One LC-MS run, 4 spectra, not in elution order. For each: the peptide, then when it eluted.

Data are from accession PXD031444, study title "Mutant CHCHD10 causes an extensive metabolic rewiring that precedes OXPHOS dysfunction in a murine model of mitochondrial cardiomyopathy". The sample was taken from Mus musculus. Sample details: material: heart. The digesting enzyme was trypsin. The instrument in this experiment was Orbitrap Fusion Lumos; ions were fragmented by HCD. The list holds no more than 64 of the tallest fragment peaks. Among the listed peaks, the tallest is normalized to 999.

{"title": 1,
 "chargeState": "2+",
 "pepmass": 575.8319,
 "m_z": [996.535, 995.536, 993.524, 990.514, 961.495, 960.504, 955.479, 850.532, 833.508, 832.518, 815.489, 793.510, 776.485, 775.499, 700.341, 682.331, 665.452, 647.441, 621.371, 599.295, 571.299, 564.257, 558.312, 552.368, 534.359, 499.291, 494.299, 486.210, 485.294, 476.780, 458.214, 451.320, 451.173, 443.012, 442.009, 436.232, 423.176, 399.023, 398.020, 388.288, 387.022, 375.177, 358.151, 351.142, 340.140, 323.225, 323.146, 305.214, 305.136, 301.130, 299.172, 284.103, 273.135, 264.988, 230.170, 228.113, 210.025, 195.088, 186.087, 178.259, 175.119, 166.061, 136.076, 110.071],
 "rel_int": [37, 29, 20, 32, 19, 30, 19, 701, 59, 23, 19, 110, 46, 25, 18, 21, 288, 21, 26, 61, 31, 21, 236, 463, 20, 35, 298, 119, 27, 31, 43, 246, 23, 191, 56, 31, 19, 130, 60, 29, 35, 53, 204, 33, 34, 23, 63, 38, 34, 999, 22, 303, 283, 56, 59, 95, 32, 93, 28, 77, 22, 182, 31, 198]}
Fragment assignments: H immonium 110.071 | Y immonium 136.076 | internal GQ 186.087 | internal HG 195.088 | a2 273.135 | internal GQL 299.172 | b2 301.130 | cleaved tag 305.214 | internal HGQ 323.146 | b3-18 340.140 | b3 358.151 | internal HGQL 436.232 | y1 451.320 | a4 458.214 | y6-18(2+) 485.294 | b4 486.210 | y6(2+) 494.299 | y2-18 534.359 | y2 552.368 | a5 571.299 | b5 599.295 | y3-18 647.441 | y3 665.452 | b6-18 682.331 | b6 700.341 | y4-18 775.499 | y4-17 776.485 | y4 793.510 | y5-18 832.518 | y5-17 833.508 | y5 850.532
Likeliest peptide: YHGQLTK[+304.2071], probability 99%
RT: 13.5 min

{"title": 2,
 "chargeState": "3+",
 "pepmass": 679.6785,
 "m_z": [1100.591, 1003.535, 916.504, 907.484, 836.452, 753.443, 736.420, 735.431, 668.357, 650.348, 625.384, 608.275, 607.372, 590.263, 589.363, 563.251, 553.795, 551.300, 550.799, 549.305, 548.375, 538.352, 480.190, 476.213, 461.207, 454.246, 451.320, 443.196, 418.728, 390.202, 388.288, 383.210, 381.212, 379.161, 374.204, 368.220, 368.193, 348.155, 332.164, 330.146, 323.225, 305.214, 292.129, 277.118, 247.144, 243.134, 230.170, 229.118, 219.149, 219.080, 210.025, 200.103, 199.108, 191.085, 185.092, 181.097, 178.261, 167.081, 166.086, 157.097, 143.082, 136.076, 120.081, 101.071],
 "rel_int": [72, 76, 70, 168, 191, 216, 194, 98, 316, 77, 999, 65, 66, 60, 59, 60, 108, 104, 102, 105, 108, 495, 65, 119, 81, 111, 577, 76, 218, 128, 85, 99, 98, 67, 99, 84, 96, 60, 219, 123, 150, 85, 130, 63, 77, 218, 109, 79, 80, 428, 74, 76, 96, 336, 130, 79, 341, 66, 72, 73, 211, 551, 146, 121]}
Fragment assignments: Q immonium 101.071 | F immonium 120.081 | Y immonium 136.076 | internal PS-28 157.097 | internal PS-18 167.081 | internal TP-18 181.097 | internal PS 185.092 | a2 191.085 | internal TP 199.108 | b2 219.080 | internal FV-28 219.149 | internal VE 229.118 | internal LE 243.134 | internal FV 247.144 | internal EF 277.118 | internal YQ 292.129 | cleaved tag 305.214 | internal PSY-18 330.146 | b3 332.164 | internal PSY 348.155 | y4-18(2+) 368.220 | internal SYQ 379.161 | internal LEF 390.202 | b4-18 443.196 | y1 451.320 | b4 461.207 | internal PSYQ 476.213 | y2 538.352 | y7(2+) 550.799 | y7(2+) iso1 551.300 | b5-18 590.263 | y3-18 607.372 | b5 608.275 | y3 625.384 | y4-18 735.431 | y4-17 736.420 | y4 753.443 | y5 916.504 | y6 1003.535 | y7 1100.591
Likeliest peptide: SMLEFVETPSYQSSK[+304.2071], probability 99%
RT: 67.0 min

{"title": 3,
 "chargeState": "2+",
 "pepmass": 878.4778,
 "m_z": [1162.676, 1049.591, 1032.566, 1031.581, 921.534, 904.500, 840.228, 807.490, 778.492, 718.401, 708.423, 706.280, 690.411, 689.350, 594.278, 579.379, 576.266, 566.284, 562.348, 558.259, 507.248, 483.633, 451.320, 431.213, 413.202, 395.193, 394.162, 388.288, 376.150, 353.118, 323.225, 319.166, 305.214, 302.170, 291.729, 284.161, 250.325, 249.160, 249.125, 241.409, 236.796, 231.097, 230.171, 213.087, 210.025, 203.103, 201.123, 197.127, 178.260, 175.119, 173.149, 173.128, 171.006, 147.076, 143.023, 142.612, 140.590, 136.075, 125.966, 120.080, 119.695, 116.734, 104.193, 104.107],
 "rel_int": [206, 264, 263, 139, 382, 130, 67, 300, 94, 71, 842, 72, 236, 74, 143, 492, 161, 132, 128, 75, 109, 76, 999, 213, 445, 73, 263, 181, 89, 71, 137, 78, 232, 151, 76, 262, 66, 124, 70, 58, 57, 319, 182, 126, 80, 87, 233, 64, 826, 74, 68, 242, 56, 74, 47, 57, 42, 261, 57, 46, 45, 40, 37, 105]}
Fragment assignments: Y immonium 136.075 | a2 173.128 | b2 201.123 | internal TE-28 203.103 | internal TE-18 213.087 | internal TE 231.097 | b3-18 284.161 | b3 302.170 | cleaved tag 305.214 | internal TEY-18 376.150 | internal TEY 394.162 | b4-18 413.202 | b4 431.213 | y1 451.320 | internal LTEY 507.248 | y2-17 562.348 | a5 566.284 | b5-18 576.266 | y2 579.379 | b5 594.278 | b6-18 689.350 | y3-18 690.411 | y3 708.423 | y4 807.490 | y5-17 904.500 | y5 921.534 | y6-18 1031.581 | y6-17 1032.566 | y6 1049.591 | y7 1162.676
Likeliest peptide: SLTEYLQNVEQK[+304.2071], probability 99%
RT: 63.8 min

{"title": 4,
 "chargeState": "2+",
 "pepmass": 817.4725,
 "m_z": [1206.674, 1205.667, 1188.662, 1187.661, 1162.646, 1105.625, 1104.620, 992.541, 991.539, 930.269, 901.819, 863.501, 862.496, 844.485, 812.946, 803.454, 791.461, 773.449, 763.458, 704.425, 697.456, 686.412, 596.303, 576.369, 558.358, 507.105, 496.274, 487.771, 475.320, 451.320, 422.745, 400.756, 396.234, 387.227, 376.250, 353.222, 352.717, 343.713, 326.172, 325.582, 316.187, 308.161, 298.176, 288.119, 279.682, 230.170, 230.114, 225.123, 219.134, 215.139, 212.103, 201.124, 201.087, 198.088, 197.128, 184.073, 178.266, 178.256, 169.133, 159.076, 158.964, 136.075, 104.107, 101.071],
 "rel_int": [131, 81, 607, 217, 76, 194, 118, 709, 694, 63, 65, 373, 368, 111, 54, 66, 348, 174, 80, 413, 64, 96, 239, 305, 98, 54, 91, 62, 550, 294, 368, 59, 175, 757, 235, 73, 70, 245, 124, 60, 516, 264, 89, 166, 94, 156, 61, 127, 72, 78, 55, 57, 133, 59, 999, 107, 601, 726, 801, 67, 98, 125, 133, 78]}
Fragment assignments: Q immonium 101.071 | y2-18 201.124 | y2 219.134 | internal SAE 288.119 | y3-18 298.176 | y3 316.187 | b1 376.250 | b2 475.320 | b3-18 558.358 | b3 576.369 | b4-18 686.412 | b4 704.425 | b5-18 773.449 | b5 791.461 | b6-18 844.485 | b6 862.496 | b6 iso1 863.501 | b7 991.539 | b7 iso1 992.541 | b8 1104.620 | b9-18 1187.661 | b9 1205.667
Likeliest peptide: [+304.2071]-AVTQSAEITIPVT, probability 99%
RT: 69.5 min